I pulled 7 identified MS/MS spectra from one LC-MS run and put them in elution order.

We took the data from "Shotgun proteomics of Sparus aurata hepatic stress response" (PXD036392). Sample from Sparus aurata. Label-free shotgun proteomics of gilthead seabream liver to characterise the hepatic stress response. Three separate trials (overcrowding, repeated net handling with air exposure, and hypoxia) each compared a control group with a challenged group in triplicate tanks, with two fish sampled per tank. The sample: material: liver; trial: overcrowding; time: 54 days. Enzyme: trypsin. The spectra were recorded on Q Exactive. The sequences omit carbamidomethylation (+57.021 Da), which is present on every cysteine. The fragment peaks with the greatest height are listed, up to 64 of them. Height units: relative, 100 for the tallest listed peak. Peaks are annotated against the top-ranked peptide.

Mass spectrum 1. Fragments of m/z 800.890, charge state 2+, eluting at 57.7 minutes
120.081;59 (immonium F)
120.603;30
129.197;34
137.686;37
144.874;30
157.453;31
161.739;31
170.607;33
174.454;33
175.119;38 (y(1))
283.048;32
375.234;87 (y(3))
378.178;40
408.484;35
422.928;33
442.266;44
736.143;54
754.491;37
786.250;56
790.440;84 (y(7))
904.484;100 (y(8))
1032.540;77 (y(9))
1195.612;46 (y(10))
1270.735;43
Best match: SGGGFYQNSQTVSIR
ID confidence: 0.90
Modified residues: none | Species: Sparus aurata

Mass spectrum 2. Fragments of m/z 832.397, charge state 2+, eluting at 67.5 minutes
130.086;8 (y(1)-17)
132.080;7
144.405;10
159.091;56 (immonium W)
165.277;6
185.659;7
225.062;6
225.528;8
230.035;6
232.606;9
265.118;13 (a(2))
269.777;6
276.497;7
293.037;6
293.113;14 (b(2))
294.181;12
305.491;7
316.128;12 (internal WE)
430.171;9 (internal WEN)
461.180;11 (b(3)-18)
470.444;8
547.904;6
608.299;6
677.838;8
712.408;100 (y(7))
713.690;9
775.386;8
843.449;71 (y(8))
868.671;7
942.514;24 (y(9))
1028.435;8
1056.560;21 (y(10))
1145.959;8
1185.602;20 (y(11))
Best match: EYWENVMPASGRPK
ID confidence: 0.90
Modified residues: none

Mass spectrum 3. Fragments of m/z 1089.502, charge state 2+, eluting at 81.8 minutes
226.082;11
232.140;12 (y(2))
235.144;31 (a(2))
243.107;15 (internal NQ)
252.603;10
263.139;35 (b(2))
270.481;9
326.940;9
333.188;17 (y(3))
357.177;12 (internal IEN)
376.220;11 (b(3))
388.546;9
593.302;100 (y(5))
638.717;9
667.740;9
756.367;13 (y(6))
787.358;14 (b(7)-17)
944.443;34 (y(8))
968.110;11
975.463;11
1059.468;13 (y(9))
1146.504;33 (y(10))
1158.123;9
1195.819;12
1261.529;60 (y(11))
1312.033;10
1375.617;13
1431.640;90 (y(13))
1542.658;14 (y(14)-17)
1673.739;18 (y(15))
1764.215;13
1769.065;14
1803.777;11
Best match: YVIENQGIDSDTSYPYTGR
ID confidence: 0.99
Modified residues: none | Species: Sparus aurata

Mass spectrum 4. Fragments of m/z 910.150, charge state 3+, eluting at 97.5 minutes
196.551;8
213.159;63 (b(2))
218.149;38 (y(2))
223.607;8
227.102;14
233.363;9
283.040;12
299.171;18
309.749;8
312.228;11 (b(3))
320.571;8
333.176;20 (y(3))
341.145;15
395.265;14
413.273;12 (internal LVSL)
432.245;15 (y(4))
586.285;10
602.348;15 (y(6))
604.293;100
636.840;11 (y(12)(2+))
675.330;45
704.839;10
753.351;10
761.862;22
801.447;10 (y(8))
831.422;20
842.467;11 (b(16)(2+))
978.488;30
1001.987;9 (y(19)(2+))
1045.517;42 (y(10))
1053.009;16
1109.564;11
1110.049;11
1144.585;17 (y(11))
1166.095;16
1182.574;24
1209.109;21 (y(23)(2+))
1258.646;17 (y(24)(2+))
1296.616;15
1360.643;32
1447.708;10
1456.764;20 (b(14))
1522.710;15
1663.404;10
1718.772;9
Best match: VLVSLLTAGRDESDKVDEAQAVVDAK
ID confidence: 0.90
Modified residues: none | Species: Sparus aurata
Apparently also in the isolation window: AINPENGFFGVAPGTSDK (2+), giving b(3) 299.171, y(6) 604.293, y(7) 675.330, y(9) 831.422, y(10) 978.488, y(12) 1182.574, y(13) 1296.616, y(15) 1522.710

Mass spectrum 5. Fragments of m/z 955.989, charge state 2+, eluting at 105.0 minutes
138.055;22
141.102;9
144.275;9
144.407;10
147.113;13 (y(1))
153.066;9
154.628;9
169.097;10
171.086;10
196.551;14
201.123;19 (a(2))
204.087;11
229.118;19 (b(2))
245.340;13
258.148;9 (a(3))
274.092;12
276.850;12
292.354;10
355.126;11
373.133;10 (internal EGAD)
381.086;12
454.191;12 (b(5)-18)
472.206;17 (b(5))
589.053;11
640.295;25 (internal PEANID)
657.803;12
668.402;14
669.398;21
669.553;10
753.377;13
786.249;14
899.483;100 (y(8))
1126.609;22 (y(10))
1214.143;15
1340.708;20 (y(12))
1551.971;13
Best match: VEGADVDVNLPEANIDIK
ID confidence: 0.90
Modified residues: none | Species: Sparus aurata

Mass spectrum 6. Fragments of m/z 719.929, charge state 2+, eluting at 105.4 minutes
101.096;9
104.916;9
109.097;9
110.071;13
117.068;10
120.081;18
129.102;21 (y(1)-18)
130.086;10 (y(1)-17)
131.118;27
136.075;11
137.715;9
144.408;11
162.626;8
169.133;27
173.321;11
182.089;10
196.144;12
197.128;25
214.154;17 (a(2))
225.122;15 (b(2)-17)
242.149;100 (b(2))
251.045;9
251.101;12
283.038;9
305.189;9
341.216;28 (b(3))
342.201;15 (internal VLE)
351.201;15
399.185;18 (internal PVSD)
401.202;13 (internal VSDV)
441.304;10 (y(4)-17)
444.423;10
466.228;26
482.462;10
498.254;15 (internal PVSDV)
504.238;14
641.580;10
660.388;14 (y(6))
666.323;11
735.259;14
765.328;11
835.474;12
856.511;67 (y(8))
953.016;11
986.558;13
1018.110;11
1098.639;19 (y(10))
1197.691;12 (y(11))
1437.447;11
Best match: LQVLEPVSDVVIK
ID confidence: 0.90
Modified residues: none

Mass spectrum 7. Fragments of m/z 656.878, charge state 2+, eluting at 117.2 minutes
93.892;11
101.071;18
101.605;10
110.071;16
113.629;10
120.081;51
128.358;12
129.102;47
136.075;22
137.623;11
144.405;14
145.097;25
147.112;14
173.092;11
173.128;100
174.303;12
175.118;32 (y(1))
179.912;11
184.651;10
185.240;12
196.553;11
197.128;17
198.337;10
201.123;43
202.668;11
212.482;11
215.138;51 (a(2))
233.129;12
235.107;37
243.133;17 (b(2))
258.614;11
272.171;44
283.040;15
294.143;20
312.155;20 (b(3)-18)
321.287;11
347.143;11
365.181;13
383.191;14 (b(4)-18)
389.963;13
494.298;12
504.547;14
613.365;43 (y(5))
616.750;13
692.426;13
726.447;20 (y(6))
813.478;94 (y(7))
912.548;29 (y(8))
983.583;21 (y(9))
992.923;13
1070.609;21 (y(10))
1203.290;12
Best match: ELSAVSLPDIIR
ID confidence: 0.99
Modified residues: none | Species: Sparus aurata